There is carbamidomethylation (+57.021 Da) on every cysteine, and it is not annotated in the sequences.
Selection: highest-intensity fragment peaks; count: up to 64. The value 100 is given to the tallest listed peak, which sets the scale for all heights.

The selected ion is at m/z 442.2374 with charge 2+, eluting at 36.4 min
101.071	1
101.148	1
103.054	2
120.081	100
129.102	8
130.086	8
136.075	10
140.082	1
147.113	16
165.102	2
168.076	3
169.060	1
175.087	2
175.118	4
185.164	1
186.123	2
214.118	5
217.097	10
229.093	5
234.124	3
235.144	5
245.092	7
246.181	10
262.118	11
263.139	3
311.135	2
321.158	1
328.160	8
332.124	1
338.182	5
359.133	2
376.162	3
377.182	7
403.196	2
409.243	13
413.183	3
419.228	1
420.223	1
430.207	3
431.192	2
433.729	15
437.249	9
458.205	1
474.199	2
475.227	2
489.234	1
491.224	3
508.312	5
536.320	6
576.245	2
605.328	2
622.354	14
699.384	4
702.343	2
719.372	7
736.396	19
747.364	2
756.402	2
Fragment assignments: 147.113 is y1, 246.181 is y2, 409.243 is y3, 508.312 is y4, 622.354 is y5, 736.396 is y6, 262.118 is b2, 376.162 is b3, 475.227 is b4, 129.102 is y1-H2O, 130.086 is y1-NH3, 605.328 is y5-NH3, 719.372 is y6-NH3, 245.092 is b2-NH3, 359.133 is b3-NH3, 458.205 is b4-NH3, 234.124 is a2, 186.123 is internal NV-CO, 214.118 is internal NV, 229.093 is internal NN, 235.144 is internal VY-CO, 263.139 is internal VY, 328.160 is internal NNV, 377.182 is internal NVY, 491.224 is internal NNVY, 120.081 is imm. F, 136.075 is imm. Y
First choice: FNNVYVK
Match confidence: 0.99
Formula: C42H62N10O11 | Monoisotopic mass: 882.4600 Da | Backbone bonds with an ion: 6 of 6 | Neutral mass: 882.460 Da
Probably co-isolated: QGYVVYR [z=2] - 175.118 is y1, 338.182 is y2, 437.249 is y3, 536.320 is y4, 699.384 is y5, 756.402 is y6

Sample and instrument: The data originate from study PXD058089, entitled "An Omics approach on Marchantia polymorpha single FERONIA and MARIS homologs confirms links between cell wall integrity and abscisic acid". The material is from Marchantia polymorpha. Sample details: run type: fraction series; material: thallus with rhizoids; pooled conditions: Tak-1, Tak-2, Mpfer-1, Mpmri-1; extract: strong cation exchange fractionation; fraction: SCX fraction 6. Peptides were generated by digestion with trypsin. Setup: Q Exactive Plus, HCD.